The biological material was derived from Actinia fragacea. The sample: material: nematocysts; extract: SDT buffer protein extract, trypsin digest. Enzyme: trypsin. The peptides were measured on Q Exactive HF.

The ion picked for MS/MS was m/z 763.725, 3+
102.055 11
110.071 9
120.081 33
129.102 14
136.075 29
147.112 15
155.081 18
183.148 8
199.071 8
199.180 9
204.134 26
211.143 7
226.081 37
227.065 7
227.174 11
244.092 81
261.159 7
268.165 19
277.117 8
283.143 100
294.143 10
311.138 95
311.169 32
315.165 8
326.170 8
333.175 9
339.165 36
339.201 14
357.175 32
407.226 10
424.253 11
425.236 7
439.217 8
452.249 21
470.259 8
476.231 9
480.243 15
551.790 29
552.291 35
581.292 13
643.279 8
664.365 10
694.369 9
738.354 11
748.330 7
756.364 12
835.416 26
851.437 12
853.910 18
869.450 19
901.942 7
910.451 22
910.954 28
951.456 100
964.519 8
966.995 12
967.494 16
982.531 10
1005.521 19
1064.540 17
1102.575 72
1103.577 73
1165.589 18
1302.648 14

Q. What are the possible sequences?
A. ENIILFEQHTIPC(+57.02)LTFEGK
Confidence: 99%

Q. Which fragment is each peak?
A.
951.456: y8
244.092: b2
226.081: b2-H2O
339.165: b3-H2O
120.081: immonium F
357.175: b3
910.954: y15++ isotope
204.134: y2
910.451: y15++
452.249: b4-H2O
1165.589: y10
853.910: y14++
1064.540: y9
967.494: y16++ isotope
480.243: y4
147.112: y1
1302.648: y11
129.102: y1-H2O
581.292: y5
966.995: y16++
102.055: a1
227.174: int(II)
199.180: int(II-CO)
333.175: y3
476.231: y8++
110.071: immonium H
694.369: y6
470.259: b4
277.117: int(FE)
183.148: int(IP-CO)
315.165: y3-H2O
211.143: int(IP)
261.159: int(LF)
748.330: int(PC(+57.02)LTFE)
901.942: y15-NH3++
227.065: b2-NH3

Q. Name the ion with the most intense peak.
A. The ion y8 gives the peak at m/z 951.456; it corresponds to the last 8 residues (PCLTFEGK), charge 1+.

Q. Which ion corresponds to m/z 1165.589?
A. The signal at m/z 1165.589 corresponds to y10, namely the last 10 residues (TIPCLTFEGK), charge 1+.

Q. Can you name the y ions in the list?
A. y1, y2, y3, y4, y5, y6, y8, y9, y10, y11, y14, y15 and y16.

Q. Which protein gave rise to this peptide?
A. UDP-N-acetylglucosamine diphosphorylase (LOC116307866, A0A6P8J369, Actinia tenebrosa), residues 210 to 228.